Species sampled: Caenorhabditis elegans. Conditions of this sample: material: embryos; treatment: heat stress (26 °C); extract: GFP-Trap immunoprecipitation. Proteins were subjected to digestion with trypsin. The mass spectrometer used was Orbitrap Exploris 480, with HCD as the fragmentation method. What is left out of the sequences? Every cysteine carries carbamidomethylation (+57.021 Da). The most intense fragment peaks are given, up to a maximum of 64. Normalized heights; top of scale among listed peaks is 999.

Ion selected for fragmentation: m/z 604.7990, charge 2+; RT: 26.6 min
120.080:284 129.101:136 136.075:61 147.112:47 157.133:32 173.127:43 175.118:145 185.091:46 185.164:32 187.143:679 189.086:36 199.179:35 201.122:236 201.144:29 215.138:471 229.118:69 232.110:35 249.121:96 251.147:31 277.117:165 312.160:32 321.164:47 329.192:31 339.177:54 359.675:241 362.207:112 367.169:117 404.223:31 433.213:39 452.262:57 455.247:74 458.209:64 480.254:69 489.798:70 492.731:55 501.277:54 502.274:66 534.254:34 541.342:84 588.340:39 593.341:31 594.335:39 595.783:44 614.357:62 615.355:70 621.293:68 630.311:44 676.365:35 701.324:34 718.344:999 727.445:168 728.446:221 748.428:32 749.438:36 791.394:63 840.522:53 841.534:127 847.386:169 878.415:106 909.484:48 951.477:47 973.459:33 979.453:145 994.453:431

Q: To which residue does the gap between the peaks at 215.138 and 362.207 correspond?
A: For a gap of 147.069, the match is phenylalanine (F), with residue mass 147.068.

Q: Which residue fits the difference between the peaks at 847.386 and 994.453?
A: Observed 147.067, residue mass 147.068, matched to phenylalanine (F).

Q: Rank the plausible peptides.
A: TLFEPSTSGNR (0.99)

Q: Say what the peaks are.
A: imm F 120.08 | y1 175.12 | int PS 185.09 | a2 187.14 | int ST 189.09 | b2 215.14 | int FE-CO 249.12 | int FE 277.12 | y7^2+ 359.68 | b3 362.21 | y4 433.21 | y6 621.29 | y7-NH3 701.32 | y7 718.34 | y8 847.39 | y9 994.45

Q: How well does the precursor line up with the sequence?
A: +0.1 ppm, based on a calculated m/z of 604.7989.